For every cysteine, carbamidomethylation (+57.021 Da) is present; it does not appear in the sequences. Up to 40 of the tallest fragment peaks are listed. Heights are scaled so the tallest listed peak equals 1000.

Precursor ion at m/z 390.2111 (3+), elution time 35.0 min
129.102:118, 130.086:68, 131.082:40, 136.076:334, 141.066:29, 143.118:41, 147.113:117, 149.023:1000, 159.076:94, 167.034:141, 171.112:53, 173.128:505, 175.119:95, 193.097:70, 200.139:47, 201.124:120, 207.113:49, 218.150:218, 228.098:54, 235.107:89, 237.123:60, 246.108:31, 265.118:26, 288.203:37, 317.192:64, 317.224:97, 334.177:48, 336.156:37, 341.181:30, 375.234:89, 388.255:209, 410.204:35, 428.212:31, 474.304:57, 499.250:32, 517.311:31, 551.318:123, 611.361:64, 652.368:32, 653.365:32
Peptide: SLTGSATYAVAK
Est. probability: 99%
Explained intensity: 59%
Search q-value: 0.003
Source protein: Large ribosomal subunit protein uL10 (rplJ, P9WHE7)
Taxon: Mycobacterium tuberculosis
Fragment assignments:
- 173.128: a2+
- 136.076: imm(Y)
- 218.150: y2+
- 388.255: y4+
- 551.318: y5+
- 201.124: b2+
- 129.102: y1-H2O+
- 147.113: y1+
- 159.076: internal TG
- 235.107: internal YA
- 130.086: y1-NH3+
- 237.123: internal TY-CO
- 228.098: internal TGS-H2O
- 171.112: internal AV
- 207.113: internal YA-CO
- 334.177: internal YAV
- 200.139: y2-H2O+
- 143.118: internal AV-CO
- 131.082: internal TG-CO
- 336.156: internal ATY
- 499.250: b6-H2O+
- 652.368: y6+
- 246.108: internal TGS
- 428.212: b5-H2O+
- 341.181: b4-H2O+
- 141.066: internal TG-H2O
- 265.118: internal TY

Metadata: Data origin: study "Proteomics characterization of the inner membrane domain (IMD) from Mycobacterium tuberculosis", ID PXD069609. Sample source (organism): Mycobacterium tuberculosis TBR27. The sample: material: inner membrane domain fraction; medium: Middlebrook 7H9 with OADC. The protease here was trypsin. The spectra were recorded on Q Exactive.